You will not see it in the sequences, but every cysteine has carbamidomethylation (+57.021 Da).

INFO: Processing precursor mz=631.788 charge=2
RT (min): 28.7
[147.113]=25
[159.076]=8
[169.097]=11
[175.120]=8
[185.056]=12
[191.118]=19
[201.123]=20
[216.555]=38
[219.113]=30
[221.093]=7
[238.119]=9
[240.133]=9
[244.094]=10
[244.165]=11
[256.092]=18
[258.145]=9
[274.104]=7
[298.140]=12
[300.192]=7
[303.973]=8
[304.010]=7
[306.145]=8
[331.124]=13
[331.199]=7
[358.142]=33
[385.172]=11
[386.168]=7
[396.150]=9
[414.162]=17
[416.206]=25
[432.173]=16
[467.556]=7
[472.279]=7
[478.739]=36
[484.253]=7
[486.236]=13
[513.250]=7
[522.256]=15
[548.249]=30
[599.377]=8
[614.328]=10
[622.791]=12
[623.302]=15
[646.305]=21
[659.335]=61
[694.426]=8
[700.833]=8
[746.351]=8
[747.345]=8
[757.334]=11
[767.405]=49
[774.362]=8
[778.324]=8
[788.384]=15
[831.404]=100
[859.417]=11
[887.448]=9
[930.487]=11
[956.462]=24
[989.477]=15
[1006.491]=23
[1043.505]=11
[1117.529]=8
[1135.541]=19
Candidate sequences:
1. DSAGTP[Oxidation]GLPM[Oxidation]ER [less likely]
2. DSAGTP[Oxidation]GLP[Oxidation]MER [less likely]
Measured neutral mass: 1261.561 Da
Annotation, taking the likeliest candidate:
- 175.120: y1
- 548.249: y4
- 831.404: y7
- 416.206: y7++
- 989.477: y9
- 274.104: b3
- 331.124: b4
- 432.173: b5
- 484.253: y4-CH4SO
- 767.405: y7-CH4SO
- 486.236: y9-H2O++
- 185.056: b2-H2O
- 256.092: b3-H2O
- 414.162: b5-H2O
- 622.791: prec-H2O++

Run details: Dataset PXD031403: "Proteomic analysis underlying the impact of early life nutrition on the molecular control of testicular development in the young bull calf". Material from Bos taurus was analysed. Peptides were generated by digestion with trypsin. Instrument: Q Exactive; fragmentation: HCD.